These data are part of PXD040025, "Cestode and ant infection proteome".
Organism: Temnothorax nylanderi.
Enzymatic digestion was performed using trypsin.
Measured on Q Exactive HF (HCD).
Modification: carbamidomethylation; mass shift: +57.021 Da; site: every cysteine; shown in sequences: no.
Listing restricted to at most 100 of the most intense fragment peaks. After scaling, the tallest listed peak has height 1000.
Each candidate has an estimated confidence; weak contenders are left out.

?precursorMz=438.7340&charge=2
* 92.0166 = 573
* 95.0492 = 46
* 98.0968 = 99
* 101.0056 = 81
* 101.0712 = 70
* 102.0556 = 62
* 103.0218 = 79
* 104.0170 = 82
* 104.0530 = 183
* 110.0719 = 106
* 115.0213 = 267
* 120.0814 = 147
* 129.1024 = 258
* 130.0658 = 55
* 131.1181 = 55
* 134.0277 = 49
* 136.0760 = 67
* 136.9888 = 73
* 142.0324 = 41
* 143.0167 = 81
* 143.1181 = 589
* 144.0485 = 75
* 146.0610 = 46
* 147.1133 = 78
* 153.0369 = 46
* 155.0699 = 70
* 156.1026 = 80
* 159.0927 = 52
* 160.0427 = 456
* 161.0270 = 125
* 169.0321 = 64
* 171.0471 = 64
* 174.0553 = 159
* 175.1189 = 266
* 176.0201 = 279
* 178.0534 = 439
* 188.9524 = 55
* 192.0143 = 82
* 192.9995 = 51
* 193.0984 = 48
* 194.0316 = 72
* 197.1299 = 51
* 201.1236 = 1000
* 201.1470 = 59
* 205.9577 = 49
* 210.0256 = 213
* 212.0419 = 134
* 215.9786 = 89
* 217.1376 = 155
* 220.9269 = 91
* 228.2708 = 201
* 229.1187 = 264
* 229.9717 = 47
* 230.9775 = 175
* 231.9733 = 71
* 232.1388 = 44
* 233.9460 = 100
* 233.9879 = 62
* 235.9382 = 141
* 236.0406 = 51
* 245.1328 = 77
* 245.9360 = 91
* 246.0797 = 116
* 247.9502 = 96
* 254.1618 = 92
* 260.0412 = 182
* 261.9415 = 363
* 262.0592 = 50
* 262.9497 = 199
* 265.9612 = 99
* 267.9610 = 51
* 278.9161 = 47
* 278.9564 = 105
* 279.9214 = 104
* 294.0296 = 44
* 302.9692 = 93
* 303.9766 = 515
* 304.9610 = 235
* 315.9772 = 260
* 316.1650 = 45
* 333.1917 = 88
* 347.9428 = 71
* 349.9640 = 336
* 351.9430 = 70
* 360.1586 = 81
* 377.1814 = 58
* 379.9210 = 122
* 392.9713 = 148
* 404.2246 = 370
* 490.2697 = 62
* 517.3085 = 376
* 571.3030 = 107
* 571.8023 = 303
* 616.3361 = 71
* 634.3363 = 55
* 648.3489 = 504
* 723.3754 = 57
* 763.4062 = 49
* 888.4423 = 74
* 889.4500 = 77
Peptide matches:
1. DIMIATGR (50%)
2. DIMLATGR (50%)
Ion assignments under the best match: immonium M (104.0530), y1 (175.1189), a2 (201.1236), b2 (229.1187), y2 (232.1388), y3-17 (316.1650), y3 (333.1917), b3 (360.1586), y4 (404.2246), y5 (517.3085), y6 (648.3489)